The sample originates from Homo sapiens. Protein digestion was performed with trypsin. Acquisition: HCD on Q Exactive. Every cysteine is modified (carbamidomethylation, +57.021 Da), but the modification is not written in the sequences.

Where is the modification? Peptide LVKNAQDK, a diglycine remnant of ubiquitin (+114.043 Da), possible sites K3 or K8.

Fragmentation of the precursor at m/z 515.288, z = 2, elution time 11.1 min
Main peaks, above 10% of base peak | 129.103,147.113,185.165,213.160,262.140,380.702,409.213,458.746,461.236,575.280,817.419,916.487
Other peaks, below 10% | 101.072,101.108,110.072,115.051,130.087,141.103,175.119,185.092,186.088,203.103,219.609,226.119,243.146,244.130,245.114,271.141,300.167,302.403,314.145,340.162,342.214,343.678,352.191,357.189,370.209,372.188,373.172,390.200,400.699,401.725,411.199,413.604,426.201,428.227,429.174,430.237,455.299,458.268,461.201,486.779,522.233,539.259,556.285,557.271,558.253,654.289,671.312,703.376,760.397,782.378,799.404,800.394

The peptide is LVK[+114.0429]NAQDK; the site is K3. The site that agrees with y1 at 147.113, y2 at 262.140 and y4 at 461.236 is K3 and not K8.

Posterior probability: 99%
Annotation: 101.07 [imm(Q)], 101.11 [imm(K)], 129.10 [y1-18], 130.09 [y1-17], 147.11 [y1], 185.17 [a2], 186.09 [internal NA], 213.16 [b2], 244.13 [y2-18], 245.11 [y2-17], 262.14 [y2], 314.15 [internal NAQ], 342.21 [internal VK[+114.0429]], 357.19 [internal K[+114.0429]N], 372.19 [y3-18], 373.17 [y3-17], 390.20 [y3], 400.70 [y6-17^2+], 409.21 [y6^2+], 428.23 [internal K[+114.0429]NA], 429.17 [internal NAQD], 455.30 [b3], 458.75 [y7^2+], 461.24 [y4], 556.29 [internal K[+114.0429]NAQ], 557.27 [y5-18], 558.25 [y5-17], 575.28 [y5], 799.40 [y6-18], 800.39 [y6-17], 817.42 [y6], 916.49 [y7]